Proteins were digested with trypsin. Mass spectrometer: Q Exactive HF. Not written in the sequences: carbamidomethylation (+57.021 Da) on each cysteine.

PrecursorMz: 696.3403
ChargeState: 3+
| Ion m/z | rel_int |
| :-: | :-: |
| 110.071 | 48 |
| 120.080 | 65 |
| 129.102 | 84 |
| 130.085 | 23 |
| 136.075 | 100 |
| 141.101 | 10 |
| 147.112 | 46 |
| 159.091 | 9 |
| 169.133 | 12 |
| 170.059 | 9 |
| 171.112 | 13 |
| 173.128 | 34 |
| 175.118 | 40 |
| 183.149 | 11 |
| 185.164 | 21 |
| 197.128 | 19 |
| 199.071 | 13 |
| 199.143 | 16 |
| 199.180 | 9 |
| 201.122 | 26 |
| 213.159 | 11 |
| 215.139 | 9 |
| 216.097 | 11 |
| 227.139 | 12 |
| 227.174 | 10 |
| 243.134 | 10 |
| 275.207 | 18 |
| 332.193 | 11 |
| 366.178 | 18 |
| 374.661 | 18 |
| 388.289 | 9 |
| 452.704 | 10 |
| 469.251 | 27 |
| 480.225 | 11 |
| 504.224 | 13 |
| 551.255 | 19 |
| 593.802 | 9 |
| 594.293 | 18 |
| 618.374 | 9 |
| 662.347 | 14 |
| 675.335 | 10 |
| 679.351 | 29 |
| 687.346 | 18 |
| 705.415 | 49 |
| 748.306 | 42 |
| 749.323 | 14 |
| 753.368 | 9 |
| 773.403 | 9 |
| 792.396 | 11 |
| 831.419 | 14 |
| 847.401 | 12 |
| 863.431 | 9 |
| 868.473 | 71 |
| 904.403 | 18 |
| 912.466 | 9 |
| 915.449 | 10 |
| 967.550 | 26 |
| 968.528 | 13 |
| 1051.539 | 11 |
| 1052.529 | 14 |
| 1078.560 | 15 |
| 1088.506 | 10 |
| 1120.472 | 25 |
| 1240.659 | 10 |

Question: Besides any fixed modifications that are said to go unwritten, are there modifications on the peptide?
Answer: Yes, oxidation on M6.

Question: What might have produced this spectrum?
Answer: VPFCPM[Oxidation]VGSEVYSTEIKK [0.90]

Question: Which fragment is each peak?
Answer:
y1 +K	147.112
y2 +K	275.207
y3 +I	388.289
y5 +TE	618.374
y6 +S	705.415
y7 +Y	868.473
y8 +V	967.550
y14(2+)	792.396
b2 +VP	197.128
b4 +FC	504.224
b6 +PM[Oxidation]	748.306
b8 +VG	904.403
b10 +SE	1120.472
y1-18	129.102
y1-17	130.085
y9-18	1078.560
a2	169.133
internal-EI-28	215.139
internal-EI	243.134
imm F	120.080
imm Y	136.075

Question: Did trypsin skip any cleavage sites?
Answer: Yes, 1; the enzyme did not cut after K17.

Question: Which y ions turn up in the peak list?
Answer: y1, y2, y3, y5, y6, y7, y8 and y14.